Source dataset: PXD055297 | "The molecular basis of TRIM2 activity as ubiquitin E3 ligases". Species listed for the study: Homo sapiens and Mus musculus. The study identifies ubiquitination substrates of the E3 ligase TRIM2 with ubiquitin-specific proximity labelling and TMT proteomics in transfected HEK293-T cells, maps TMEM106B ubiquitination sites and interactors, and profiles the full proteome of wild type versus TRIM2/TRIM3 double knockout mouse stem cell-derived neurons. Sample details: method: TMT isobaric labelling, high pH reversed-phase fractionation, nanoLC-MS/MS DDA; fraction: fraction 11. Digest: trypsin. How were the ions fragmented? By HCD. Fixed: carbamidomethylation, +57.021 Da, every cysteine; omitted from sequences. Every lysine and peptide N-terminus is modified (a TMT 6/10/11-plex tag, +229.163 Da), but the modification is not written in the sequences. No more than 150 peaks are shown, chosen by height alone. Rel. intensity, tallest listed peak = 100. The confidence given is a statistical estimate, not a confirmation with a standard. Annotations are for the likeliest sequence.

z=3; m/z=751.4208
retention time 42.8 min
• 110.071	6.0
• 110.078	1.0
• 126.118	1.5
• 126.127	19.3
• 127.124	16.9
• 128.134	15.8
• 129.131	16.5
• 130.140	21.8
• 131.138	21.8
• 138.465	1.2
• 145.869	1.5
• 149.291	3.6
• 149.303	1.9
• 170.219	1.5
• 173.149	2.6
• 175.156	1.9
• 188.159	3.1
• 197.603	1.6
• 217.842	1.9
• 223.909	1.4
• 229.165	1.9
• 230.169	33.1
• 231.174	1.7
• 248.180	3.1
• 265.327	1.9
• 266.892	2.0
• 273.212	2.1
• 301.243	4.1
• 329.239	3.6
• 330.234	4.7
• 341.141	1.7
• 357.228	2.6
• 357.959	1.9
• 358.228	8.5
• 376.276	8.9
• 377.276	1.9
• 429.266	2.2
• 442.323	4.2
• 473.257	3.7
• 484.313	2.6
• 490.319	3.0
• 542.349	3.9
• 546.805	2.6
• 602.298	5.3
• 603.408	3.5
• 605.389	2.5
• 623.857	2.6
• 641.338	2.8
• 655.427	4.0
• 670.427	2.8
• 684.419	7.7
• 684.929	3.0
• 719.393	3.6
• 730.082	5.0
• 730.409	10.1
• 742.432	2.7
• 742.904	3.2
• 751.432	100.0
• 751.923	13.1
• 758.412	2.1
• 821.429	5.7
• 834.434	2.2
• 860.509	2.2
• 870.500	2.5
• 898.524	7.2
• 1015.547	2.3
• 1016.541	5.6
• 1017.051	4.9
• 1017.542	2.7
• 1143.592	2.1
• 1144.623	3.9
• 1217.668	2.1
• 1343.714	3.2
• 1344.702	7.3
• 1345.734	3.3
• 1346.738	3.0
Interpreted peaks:
376.276: y(1)
490.319: y(2)
603.408: y(3)
860.509: y(5)
1217.668: y(9)
358.228: b(1)
429.266: b(2)
542.349: b(3)
655.427: b(4)
898.524: b(6)
546.805: b(8)²⁺
330.234: a(1)
110.071: imm. H
230.169: cleaved tag
126.118: tag reporter
126.127: tag reporter
127.124: tag reporter
128.134: tag reporter
129.131: tag reporter
130.140: tag reporter
131.138: tag reporter
231.174: cleaved tag iso1
377.276: y(1) iso1
Putative peptide: QALLNEHGATQEQLNK
Confidence in the match: confident
Formula: C91[13C]8H164N26[15N]2O31
Calculated mass: 2251.2326 Da
Precursor mass error: +3.5 ppm
Share of listed intensity explained: 43%
Bond coverage: 11 of 15
Protein: Hyaluronan mediated motility receptor (Hmmr, Q00547)
Measured neutral mass: 2251.241 Da
Residues whose order the peaks leave open: N5-E6, A9-Q11, E12-Q13